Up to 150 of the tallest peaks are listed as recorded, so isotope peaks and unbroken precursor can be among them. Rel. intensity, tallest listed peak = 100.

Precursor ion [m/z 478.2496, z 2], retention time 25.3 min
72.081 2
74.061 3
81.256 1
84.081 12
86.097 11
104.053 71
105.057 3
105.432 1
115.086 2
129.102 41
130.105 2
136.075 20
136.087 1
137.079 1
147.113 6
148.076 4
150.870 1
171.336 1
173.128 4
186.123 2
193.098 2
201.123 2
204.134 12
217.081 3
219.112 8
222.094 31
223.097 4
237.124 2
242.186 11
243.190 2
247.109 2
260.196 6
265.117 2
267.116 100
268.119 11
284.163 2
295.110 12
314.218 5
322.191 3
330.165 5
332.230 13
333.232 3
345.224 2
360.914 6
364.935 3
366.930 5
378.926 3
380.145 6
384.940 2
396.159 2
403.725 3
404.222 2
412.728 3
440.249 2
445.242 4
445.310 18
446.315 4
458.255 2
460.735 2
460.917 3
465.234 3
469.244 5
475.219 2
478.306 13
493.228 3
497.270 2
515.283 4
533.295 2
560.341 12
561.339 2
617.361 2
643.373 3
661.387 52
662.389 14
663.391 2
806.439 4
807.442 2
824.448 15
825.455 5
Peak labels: 147.113 y1+, 204.134 y2+, 332.230 y3+, 445.310 y4+, 560.341 y5+, 661.387 y6+, 824.448 y7+, 412.728 y7++, 295.110 b2+, 396.159 b3+, 129.102 y1-H2O+, 186.123 y2-H2O+, 314.218 y3-H2O+, 643.373 y6-H2O+, 322.191 y6-H2O++, 806.439 y7-H2O+, 403.725 y7-H2O++, 267.116 a2+, 469.244 parent-H2O++, 217.081 TD internal, 237.124 YT-CO internal, 242.186 LK internal, 247.109 YT-H2O internal, 265.117 YT internal, 330.165 TDL internal, 380.145 YTD internal, 493.228 YTDL internal, 74.061 immonium T, 84.081 immonium K-NH3, 86.097 immonium L/I, 104.053 immonium M, 136.075 immonium Y, 105.057 immonium M M+1, 130.105 y1-H2O+ M+1, 137.079 immonium Y M+1, 243.190 LK internal M+1, 268.119 a2+ M+1, 333.232 y3+ M+1, 446.315 y4+ M+1, 561.339 y5+ M+1, 662.389 y6+ M+1, 663.391 y6+ M+2, 807.442 y7-H2O+ M+1, 825.455 y7+ M+1
Leading candidate: MYTDLKGK (very strong)
Mods: none
Precursor error: +0.2 ppm
Explained intensity: 79%
Cleavages seen: 7 of 7
From protein: Glucose-1-dehydrogenase (BATR1942_20675, A0ABM5M4J9)
Protein's organism: Bacillus atrophaeus
Precursor neutral mass: 954.485 Da

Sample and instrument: Sample species: Bacillus atrophaeus ATCC 9372. Enzyme: trypsin. Instrument = Q Exactive HF.